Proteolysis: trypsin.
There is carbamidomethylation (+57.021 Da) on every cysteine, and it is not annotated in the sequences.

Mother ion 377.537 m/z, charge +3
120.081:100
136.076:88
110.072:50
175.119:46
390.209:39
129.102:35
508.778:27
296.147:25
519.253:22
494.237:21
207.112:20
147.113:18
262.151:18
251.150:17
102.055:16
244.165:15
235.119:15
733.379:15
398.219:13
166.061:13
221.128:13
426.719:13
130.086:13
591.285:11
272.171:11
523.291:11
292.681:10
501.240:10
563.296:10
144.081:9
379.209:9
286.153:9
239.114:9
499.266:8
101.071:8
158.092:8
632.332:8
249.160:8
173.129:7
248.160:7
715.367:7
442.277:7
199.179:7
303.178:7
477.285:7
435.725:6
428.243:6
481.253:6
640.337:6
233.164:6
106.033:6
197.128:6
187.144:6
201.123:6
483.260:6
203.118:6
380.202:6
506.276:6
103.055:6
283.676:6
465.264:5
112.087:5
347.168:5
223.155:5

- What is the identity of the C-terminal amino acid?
  Arginine, symbol R.

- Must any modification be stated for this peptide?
  No, none.

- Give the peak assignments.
  101.071 is Q immonium | 102.055 is E immonium | 110.072 is H immonium | 112.087 is R-NH3 immonium | 120.081 is F immonium | 158.092 is y1-NH3 | 175.119 is y1 | 223.155 is internal IH-CO | 233.164 is a2 | 239.114 is internal HT | 251.150 is internal IH | 286.153 is y2-NH3 | 303.178 is y2 | 390.209 is y3 | 398.219 is b3 | 426.719 is y7-H2O++ | 435.725 is y7++ | 481.253 is b4-H2O | 483.260 is y8-H2O++ | 499.266 is b4 | 501.240 is y4-H2O | 519.253 is y4 | 632.332 is y5 | 715.367 is y6-H2O | 733.379 is y6

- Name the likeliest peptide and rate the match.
  FIHTLESQR
Reliability: very strong
Other possibilities: none found